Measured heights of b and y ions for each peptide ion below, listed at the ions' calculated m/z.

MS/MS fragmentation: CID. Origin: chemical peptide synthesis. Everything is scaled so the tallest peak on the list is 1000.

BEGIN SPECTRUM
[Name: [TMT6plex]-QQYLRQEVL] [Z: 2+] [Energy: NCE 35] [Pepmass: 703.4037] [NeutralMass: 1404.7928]
| MZ | Int. | Annotation |
| ----- | ----- | ----- |
| 358.229 | 80 | b1 |
| 459.772 | 100 | b5^2+ |
| 460.764 | 70 | y7^2+ |
| 486.287 | 70 | b2 |
| 523.801 | 80 | b6^2+ |
| 524.793 | 20 | y8^2+ |
| 588.322 | 1000 | b7^2+ |
| 637.856 | 490 | b8^2+ |
| 644.373 | 50 | y5 |
| 649.351 | 130 | b3 |
| 757.457 | 40 | y6 |
| 762.435 | 140 | b4 |
| 918.536 | 40 | b5 |
| 920.520 | 60 | y7 |
| 1048.579 | 90 | y8 |
| 1175.637 | 20 | b7 |
END SPECTRUM

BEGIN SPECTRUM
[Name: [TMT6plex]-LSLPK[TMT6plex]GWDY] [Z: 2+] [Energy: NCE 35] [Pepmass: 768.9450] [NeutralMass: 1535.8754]
| MZ | Int. | Annotation |
| ----- | ----- | ----- |
| 343.254 | 70 | b1 |
| 430.286 | 100 | b2 |
| 497.763 | 10 | y6^2+ |
| 499.344 | 70 | b5^2+ |
| 527.855 | 40 | b6^2+ |
| 543.370 | 100 | b3 |
| 620.895 | 90 | b7^2+ |
| 678.408 | 1000 | b8^2+ |
| 897.467 | 20 | y5 |
| 994.520 | 270 | y6 |
| 1107.604 | 50 | y7 |
| 1194.636 | 140 | y8 |
END SPECTRUM

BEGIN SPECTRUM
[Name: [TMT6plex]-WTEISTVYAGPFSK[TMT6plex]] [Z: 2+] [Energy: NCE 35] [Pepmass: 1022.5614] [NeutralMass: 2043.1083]
| MZ | Int. | Annotation |
| ----- | ----- | ----- |
| 376.276 | 90 | y1 |
| 416.250 | 130 | b1 |
| 463.308 | 150 | y2 |
| 499.779 | 20 | y7^2+ |
| 517.297 | 90 | b2 |
| 610.376 | 20 | y3 |
| 646.340 | 560 | b3 |
| 707.429 | 360 | y4 |
| 759.424 | 400 | b4 |
| 764.450 | 830 | y5 |
| 835.488 | 560 | y6 |
| 846.456 | 270 | b5 |
| 947.504 | 240 | b6 |
| 998.551 | 1000 | y7 |
| 1046.572 | 350 | b7 |
| 1097.619 | 250 | y8 |
| 1198.667 | 190 | y9 |
| 1209.635 | 390 | b8 |
| 1280.672 | 380 | b9 |
| 1285.699 | 460 | y10 |
| 1337.694 | 150 | b10 |
| 1398.783 | 220 | y11 |
| 1527.826 | 90 | y12 |
| 1581.815 | 30 | b12 |
| 1628.873 | 140 | y13 |
| 1668.847 | 20 | b13 |
END SPECTRUM

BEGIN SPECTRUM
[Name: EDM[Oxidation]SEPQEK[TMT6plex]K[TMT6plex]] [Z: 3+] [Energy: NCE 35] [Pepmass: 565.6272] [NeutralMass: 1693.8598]
| MZ | Int. | Annotation |
| ----- | ----- | ----- |
| 367.270 | 40 | y2^2+ |
| 376.276 | 50 | y1 |
| 392.112 | 10 | b3 |
| 431.792 | 30 | y3^2+ |
| 495.821 | 10 | y4^2+ |
| 544.347 | 1000 | y5^2+ |
| 608.187 | 50 | b5 |
| 608.869 | 60 | y6^2+ |
| 652.385 | 80 | y7^2+ |
| 660.303 | 20 | b9^2+ |
| 725.902 | 10 | y8^2+ |
END SPECTRUM

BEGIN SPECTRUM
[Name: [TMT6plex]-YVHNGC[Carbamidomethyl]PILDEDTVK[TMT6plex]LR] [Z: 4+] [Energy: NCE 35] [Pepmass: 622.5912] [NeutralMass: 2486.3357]
| MZ | Int. | Annotation |
| ----- | ----- | ----- |
| 315.184 | 60 | b3^2+ |
| 372.768 | 80 | y4^2+ |
| 393.234 | 30 | b1 |
| 400.716 | 110 | b5^2+ |
| 423.292 | 120 | y5^2+ |
| 480.732 | 150 | b6^2+ |
| 492.302 | 80 | b2 |
| 509.970 | 140 | y11^3+ |
| 545.327 | 140 | y7^2+ |
| 563.313 | 70 | y12^3+ |
| 585.800 | 20 | b8^2+ |
| 602.840 | 70 | y8^2+ |
| 629.361 | 60 | b3 |
| 642.342 | 20 | b9^2+ |
| 659.382 | 210 | y9^2+ |
| 699.856 | 40 | b10^2+ |
| 715.924 | 80 | y10^2+ |
| 734.054 | 10 | b15^3+ |
| 743.404 | 10 | b4 |
| 764.377 | 1000 | b11^2+ |
| 771.749 | 20 | b16^3+ |
| 800.425 | 10 | b5 |
| 821.890 | 60 | b12^2+ |
| 844.466 | 60 | y12^2+ |
| 845.577 | 30 | y5 |
| 872.977 | 100 | y13^2+ |
| 921.948 | 20 | b14^2+ |
| 929.998 | 30 | y14^2+ |
| 960.604 | 30 | y6 |
END SPECTRUM

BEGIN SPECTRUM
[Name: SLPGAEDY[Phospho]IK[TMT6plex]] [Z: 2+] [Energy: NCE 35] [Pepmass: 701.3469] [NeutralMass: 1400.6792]
| MZ | Int. | Annotation |
| ----- | ----- | ----- |
| 376.276 | 50 | y1 |
| 489.360 | 20 | y2 |
| 601.289 | 1000 | y8^2+ |
| 670.304 | 20 | b7 |
| 732.389 | 10 | y3 |
| 847.416 | 20 | y4 |
| 1026.418 | 20 | b9 |
END SPECTRUM

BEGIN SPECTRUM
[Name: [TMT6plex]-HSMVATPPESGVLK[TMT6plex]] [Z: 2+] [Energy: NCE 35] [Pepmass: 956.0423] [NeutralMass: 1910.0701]
| MZ | Int. | Annotation |
| ----- | ----- | ----- |
| 367.229 | 70 | b1 |
| 376.276 | 90 | y1 |
| 454.261 | 90 | b2 |
| 489.360 | 70 | y2 |
| 528.319 | 10 | y8^2+ |
| 585.302 | 160 | b3 |
| 588.428 | 20 | y3 |
| 645.450 | 50 | y4 |
| 662.332 | 10 | b11^2+ |
| 684.370 | 250 | b4 |
| 732.482 | 110 | y5 |
| 755.407 | 290 | b5 |
| 856.455 | 470 | b6 |
| 861.524 | 40 | y6 |
| 958.577 | 20 | y7 |
| 1055.630 | 1000 | y8 |
| 1156.677 | 190 | y9 |
| 1179.603 | 40 | b9 |
| 1227.715 | 200 | y10 |
| 1326.783 | 80 | y11 |
| 1422.725 | 30 | b12 |
| 1457.823 | 40 | y12 |
| 1535.809 | 40 | b13 |
| 1544.856 | 60 | y13 |
END SPECTRUM

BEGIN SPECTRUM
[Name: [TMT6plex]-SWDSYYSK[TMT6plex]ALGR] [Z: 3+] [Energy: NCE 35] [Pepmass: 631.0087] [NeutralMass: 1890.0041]
| MZ | Int. | Annotation |
| ----- | ----- | ----- |
| 232.140 | 10 | y2 |
| 317.202 | 60 | b1 |
| 345.224 | 40 | y3 |
| 387.263 | 30 | y5^2+ |
| 416.262 | 50 | y4 |
| 430.779 | 30 | y6^2+ |
| 503.282 | 40 | b2 |
| 512.311 | 60 | y7^2+ |
| 593.843 | 60 | y8^2+ |
| 618.308 | 440 | b3 |
| 637.359 | 400 | y9^2+ |
| 694.872 | 60 | y10^2+ |
| 705.341 | 70 | b4 |
| 738.382 | 150 | b8^2+ |
| 773.519 | 180 | y5 |
| 787.912 | 70 | y11^2+ |
| 830.443 | 140 | b10^2+ |
| 858.953 | 270 | b11^2+ |
| 860.552 | 110 | y6 |
| 868.404 | 1000 | b5 |
| 1023.615 | 20 | y7 |
| 1031.467 | 50 | b6 |
| 1118.499 | 40 | b7 |
END SPECTRUM

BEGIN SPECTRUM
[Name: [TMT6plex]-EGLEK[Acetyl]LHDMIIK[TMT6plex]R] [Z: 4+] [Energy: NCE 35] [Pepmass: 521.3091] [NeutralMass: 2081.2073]
| MZ | Int. | Annotation |
| ----- | ----- | ----- |
| 175.119 | 30 | y1 |
| 253.520 | 20 | y4^3+ |
| 323.234 | 10 | y3^2+ |
| 359.213 | 10 | b1 |
| 379.776 | 30 | y4^2+ |
| 381.229 | 370 | y7^3+ |
| 398.550 | 10 | b8^3+ |
| 414.737 | 60 | b5^2+ |
| 416.234 | 70 | b2 |
| 418.923 | 50 | y8^3+ |
| 442.230 | 10 | b9^3+ |
| 445.296 | 450 | y5^2+ |
| 471.279 | 50 | b6^2+ |
| 475.625 | 220 | y9^3+ |
| 479.925 | 10 | b10^3+ |
| 502.810 | 480 | y6^2+ |
| 529.318 | 110 | b3 |
| 532.377 | 20 | y2 |
| 539.808 | 50 | b7^2+ |
| 571.339 | 1000 | y7^2+ |
| 575.341 | 40 | y12^3+ |
| 597.322 | 200 | b8^2+ |
| 627.881 | 530 | y8^2+ |
| 636.706 | 220 | b12^3+ |
| 658.361 | 200 | b4 |
| 662.842 | 70 | b9^2+ |
| 712.934 | 140 | y9^2+ |
| 719.384 | 40 | b10^2+ |
| 775.926 | 10 | b11^2+ |
| 777.455 | 30 | y10^2+ |
| 828.466 | 160 | b5 |
| 862.508 | 30 | y12^2+ |
| 889.585 | 10 | y5 |
| 941.551 | 90 | b6 |
END SPECTRUM

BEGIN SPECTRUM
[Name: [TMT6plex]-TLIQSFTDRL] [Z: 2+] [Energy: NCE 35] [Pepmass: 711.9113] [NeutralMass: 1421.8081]
| MZ | Int. | Annotation |
| ----- | ----- | ----- |
| 288.203 | 580 | y2 |
| 331.218 | 260 | b1 |
| 403.230 | 30 | y3 |
| 444.302 | 430 | b2 |
| 504.278 | 50 | y4 |
| 557.386 | 490 | b3 |
| 646.364 | 970 | b9^2+ |
| 651.346 | 80 | y5 |
| 685.445 | 450 | b4 |
| 738.378 | 230 | y6 |
| 772.477 | 260 | b5 |
| 866.437 | 360 | y7 |
| 919.545 | 190 | b6 |
| 979.521 | 400 | y8 |
| 1020.593 | 120 | b7 |
| 1092.605 | 360 | y9 |
| 1135.620 | 1000 | b8 |
END SPECTRUM

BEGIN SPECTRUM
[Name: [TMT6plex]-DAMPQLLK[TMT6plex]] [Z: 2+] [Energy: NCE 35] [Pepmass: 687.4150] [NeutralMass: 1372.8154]
| MZ | Int. | Annotation |
| ----- | ----- | ----- |
| 345.197 | 190 | b1 |
| 376.276 | 200 | y1 |
| 414.281 | 10 | y5^2+ |
| 416.234 | 380 | b2 |
| 489.360 | 160 | y2 |
| 547.275 | 630 | b3 |
| 602.444 | 100 | y3 |
| 644.328 | 20 | b4 |
| 730.502 | 30 | y4 |
| 772.386 | 80 | b5 |
| 827.555 | 1000 | y5 |
| 885.470 | 130 | b6 |
| 958.596 | 110 | y6 |
| 998.554 | 120 | b7 |
| 1029.633 | 140 | y7 |
END SPECTRUM

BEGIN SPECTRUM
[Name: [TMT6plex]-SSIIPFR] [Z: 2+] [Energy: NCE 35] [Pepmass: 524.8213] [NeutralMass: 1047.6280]
| MZ | Int. | Annotation |
| ----- | ----- | ----- |
| 175.119 | 220 | y1 |
| 317.202 | 80 | b1 |
| 404.234 | 90 | b2 |
| 419.240 | 160 | y3 |
| 517.318 | 350 | b3 |
| 532.324 | 50 | y4 |
| 630.402 | 1000 | b4 |
| 645.408 | 70 | y5 |
| 727.455 | 40 | b5 |
| 732.440 | 150 | y6 |
| 874.524 | 310 | b6 |
END SPECTRUM